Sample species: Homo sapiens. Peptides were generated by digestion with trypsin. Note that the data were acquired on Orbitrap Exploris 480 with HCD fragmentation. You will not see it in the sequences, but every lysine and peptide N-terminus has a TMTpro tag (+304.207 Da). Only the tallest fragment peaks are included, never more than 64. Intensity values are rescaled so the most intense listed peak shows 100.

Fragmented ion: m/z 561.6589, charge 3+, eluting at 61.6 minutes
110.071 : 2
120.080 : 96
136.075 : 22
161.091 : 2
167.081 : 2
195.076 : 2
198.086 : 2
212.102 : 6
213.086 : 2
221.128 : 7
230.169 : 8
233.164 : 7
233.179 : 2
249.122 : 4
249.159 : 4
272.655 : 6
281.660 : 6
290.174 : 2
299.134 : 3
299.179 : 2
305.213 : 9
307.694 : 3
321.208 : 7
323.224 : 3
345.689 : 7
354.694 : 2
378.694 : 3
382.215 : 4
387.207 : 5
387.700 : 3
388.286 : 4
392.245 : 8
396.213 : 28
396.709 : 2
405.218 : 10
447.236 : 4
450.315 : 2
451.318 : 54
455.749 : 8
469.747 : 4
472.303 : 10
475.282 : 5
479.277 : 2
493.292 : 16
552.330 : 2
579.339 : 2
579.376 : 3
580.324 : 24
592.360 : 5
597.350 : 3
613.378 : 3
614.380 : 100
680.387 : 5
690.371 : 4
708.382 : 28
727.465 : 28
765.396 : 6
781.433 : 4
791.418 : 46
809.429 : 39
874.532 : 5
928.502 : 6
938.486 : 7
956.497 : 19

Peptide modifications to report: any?
Negative.

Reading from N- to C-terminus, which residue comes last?
Lysine, i.e. K.

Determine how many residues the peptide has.
Its length is 9 residues.

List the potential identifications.
STSQTFIYK - 99%

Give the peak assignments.
614.38	y2
120.08	immonium F
451.32	y1
791.42	b5-H2O
809.43	b5
708.38	b4
727.47	y3
580.32	b3
136.08	immonium Y
956.50	b6
493.29	b2
305.21	whole tag
392.25	b1
938.49	b6-H2O
221.13	internal-TF-CO
928.50	a6
874.53	y4
475.28	b2-H2O
680.39	a4
781.43	a5
690.37	b4-H2O
249.12	internal-TF
597.35	y2-NH3
307.69	y2^2+
299.18	y2-NH3^2+

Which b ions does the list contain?
b1, b2, b3, b4, b5 and b6.

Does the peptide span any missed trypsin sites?
No, none.

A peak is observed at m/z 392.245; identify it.
m/z 392.245 is due to b1, that is, the first residue (S), charge 1+.